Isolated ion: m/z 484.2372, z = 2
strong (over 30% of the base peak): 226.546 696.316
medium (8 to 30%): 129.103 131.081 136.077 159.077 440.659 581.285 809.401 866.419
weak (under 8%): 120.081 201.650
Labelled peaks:
696.316  y_5
581.285  y_4
159.077  b_2
866.419  y_7
809.401  y_6
131.081  a_2
120.081  imm. F
ID: TGLDFQMR
Assignment confidence: 0.99
Modified residues: none
Formula: C41H66N12O13S
Error: +0.6 ppm
Explained intensity: 52%
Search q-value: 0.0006
Precursor neutral mass: 966.460 Da

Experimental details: Proteins extracted by bead-beating, short SDS-PAGE migration, single band excised, cysteines alkylated, trypsin digestion; peptides analysed on Orbitrap Exploris 480 in data-dependent mode; spectral counting. Sample details: organism: Fervidobacterium sp; strain: DSM 21710; genome: CP126500. The protein sample was treated with trypsin for digestion. Note that the instrument was Orbitrap Exploris 480.